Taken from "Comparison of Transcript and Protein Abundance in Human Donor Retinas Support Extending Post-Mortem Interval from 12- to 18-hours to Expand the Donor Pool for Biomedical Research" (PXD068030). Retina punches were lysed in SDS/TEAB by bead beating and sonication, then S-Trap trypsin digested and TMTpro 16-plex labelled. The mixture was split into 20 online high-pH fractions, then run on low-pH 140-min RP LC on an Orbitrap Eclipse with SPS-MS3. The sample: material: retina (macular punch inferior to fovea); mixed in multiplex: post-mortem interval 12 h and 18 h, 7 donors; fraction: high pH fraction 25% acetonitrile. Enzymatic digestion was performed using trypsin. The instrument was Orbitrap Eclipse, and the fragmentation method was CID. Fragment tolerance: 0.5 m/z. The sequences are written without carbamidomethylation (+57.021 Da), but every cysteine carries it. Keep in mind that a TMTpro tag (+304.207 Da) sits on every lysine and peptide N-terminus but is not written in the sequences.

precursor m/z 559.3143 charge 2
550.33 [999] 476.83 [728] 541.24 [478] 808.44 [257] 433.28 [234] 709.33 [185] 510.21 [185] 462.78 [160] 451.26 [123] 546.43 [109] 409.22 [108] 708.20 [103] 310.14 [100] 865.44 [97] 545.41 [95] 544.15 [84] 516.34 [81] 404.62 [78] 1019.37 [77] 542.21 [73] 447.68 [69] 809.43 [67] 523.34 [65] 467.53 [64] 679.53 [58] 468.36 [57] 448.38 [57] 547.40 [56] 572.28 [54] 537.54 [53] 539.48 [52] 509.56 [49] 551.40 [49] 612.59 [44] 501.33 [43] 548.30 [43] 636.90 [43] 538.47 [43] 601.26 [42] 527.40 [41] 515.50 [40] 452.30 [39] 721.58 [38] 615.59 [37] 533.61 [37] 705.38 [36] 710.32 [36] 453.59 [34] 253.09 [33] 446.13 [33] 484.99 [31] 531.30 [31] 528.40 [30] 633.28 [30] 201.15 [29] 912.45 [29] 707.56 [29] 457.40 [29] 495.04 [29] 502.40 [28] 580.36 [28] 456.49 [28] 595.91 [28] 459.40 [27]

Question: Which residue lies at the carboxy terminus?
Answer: F (phenylalanine).

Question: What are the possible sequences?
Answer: AAVYVGSF
Certainty: 0.98
Alternative assignments: none in contention

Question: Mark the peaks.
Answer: 253.09 y2 | 310.14 y3 | 409.22 y4 | 572.28 y5 | 546.43 b3 | 709.33 b4 | 808.44 b5 | 865.44 b6 | 550.33 precursor-H2O^2+ | 710.32 b4 13C | 809.43 b5 13C

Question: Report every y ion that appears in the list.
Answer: y2, y3, y4 and y5.